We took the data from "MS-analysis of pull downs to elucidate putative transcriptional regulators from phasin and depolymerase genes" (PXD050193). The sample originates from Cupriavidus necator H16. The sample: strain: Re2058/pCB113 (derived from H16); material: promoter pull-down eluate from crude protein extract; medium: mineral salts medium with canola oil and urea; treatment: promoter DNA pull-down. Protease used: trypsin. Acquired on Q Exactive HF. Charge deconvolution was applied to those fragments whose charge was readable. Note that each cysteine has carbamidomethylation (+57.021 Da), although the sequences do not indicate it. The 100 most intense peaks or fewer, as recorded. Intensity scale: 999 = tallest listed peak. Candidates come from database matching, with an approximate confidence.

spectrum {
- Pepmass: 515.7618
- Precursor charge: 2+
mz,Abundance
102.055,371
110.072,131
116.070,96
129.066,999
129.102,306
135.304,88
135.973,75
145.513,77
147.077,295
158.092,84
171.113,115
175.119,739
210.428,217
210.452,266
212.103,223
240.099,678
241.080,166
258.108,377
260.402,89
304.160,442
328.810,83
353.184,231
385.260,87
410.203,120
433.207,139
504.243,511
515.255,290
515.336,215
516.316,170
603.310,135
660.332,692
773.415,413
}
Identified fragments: 102.055: a1, 158.092: y1-NH3, 171.113: int LG, 175.119: y1, 240.099: b2-H2O, 241.080: b2-NH3, 258.108: b2, 304.160: y2, 353.184: b3-H2O, 410.203: b4-H2O, 433.207: y3, 504.243: y4, 603.310: y5, 660.332: y6, 773.415: y7
Match: EQLGVAEER (99%)
Mods: none | Formula: C42H71N13O17 | Error: -0.0 ppm | Matched intensity: 58% | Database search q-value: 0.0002 | Protein match: Molybdopterin synthase sulfur carrier subunit (moaD, Q0K9G1) | Position in protein: 13-21 | Species: Cupriavidus necator | Precursor neutral mass: 1029.509 Da